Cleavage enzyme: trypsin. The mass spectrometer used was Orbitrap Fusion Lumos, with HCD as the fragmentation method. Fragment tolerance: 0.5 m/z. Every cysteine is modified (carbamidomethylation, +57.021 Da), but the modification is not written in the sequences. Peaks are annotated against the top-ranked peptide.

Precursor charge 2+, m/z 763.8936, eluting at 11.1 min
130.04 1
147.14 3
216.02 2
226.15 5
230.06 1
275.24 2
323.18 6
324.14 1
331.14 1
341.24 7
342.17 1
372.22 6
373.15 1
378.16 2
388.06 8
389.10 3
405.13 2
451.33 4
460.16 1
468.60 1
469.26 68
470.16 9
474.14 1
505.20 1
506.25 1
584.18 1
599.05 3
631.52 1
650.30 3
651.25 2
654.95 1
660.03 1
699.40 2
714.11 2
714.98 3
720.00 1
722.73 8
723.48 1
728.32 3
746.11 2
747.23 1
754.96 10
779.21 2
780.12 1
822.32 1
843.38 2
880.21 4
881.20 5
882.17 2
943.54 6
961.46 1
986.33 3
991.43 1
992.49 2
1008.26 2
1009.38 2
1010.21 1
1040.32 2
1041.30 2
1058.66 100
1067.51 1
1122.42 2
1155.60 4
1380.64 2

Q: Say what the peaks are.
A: y1 at 147.14; y3 at 372.22; y4 at 469.26; y10^2+ at 599.05; b8 at 943.54; b9 at 1058.66; b10 at 1155.60; y4-H2O at 451.33; y6-H2O^2+ at 341.24; b9-NH3 at 1041.30; precursor-H2O^2+ at 754.96; y3 13C at 373.15; y4 13C at 470.16

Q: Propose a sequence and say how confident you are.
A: SQDEVLRDDPPKK
Confidence: very high, 99%
Not ruled out: none

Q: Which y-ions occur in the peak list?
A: y1, y3, y4 and y10.

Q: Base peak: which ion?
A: That's b9 at m/z 1058.66, in other words the first 9 residues (SQDEVLRDD), charge 1+.